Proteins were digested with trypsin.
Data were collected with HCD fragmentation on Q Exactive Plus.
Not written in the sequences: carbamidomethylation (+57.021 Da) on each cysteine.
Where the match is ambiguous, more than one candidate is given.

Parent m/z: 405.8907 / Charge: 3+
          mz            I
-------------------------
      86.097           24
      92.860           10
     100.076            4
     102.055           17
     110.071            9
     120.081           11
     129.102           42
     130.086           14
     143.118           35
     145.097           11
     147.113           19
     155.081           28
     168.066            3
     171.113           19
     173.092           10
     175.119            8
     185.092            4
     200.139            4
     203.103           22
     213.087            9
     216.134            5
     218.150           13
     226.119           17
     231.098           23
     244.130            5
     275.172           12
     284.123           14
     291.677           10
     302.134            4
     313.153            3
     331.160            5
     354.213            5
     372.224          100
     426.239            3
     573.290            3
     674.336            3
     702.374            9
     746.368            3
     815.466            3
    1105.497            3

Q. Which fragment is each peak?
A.
147.113  y(1)
218.150  y(2)
275.172  y(3)
372.224  y(4)
244.130  y(5)^2
702.374  y(7)
815.466  y(8)
171.113  b(2)
129.102  y(1)-18
130.086  y(1)-17
200.139  y(2)-18
354.213  y(4)-18
143.118  a(2)
145.097  AT-28 internal
155.081  PG internal
173.092  AT internal
185.092  DP-28 internal
203.103  TE-28 internal
213.087  DP internal
216.134  SK internal
226.119  PGA internal
231.098  TE internal
284.123  ATE-18 internal
302.134  ATE internal
313.153  SKD-18 internal
331.160  SKD internal
86.097  immonium L/I
102.055  immonium E

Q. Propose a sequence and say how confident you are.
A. {"VATELSKDPGAK": "99%"}

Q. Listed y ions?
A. y1, y2, y3, y4, y5, y7 and y8.

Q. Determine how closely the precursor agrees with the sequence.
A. Error in ppm: -0.3 (calculated m/z 405.8908).

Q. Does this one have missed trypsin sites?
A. Yes, 1; the enzyme did not cut after K7.